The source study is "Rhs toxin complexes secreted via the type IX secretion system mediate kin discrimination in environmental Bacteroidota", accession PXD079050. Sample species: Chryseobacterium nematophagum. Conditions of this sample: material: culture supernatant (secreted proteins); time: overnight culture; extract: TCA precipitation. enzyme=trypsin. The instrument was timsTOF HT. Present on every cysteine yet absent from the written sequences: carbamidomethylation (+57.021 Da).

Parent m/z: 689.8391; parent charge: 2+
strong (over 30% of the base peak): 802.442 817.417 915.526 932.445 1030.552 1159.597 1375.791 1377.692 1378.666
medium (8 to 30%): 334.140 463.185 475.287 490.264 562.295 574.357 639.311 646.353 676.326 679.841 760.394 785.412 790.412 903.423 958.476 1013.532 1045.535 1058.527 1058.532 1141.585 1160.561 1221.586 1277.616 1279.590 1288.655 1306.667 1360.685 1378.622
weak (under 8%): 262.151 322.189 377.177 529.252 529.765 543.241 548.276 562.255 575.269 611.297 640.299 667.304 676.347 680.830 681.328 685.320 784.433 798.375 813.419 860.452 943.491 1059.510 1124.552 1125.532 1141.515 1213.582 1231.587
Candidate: FADLDGNGVIDSR - very high
Modifications: none | Formula: C58H91N17O22 | Error: +8.1 ppm | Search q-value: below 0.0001 | From protein: SusC/RagA family TonB-linked outer membrane protein (D1632_13015, A0A3M7L928) | Location: 760-772 | Taxon: Chryseobacterium nematophagum | Precursor neutral mass: 1377.664 Da
Peak assignments: y_2 262.151 | b_3 334.140 | y_3 377.177 | y_4 490.264 | b_5 562.255 | y_6 646.353 | p-H2O^2 680.830 | p-NH3^2 681.328 | y_7 760.394 | y_8 817.417 | y_9 932.445 | y_10 1045.535 | y_11 1160.561 | y_12-H2O 1213.582 | y_12 1231.587 | p 1378.666
Probable co-eluting peptide: AFEDLNNVNTLK (2+, m/z 689.36): b_4 463.185 | y_4 475.287 | y_5 574.357 | y_7 802.442 | b_8 903.423 | y_8 915.526 | y_9 1030.552 | y_10 1159.597 | y_11 1306.667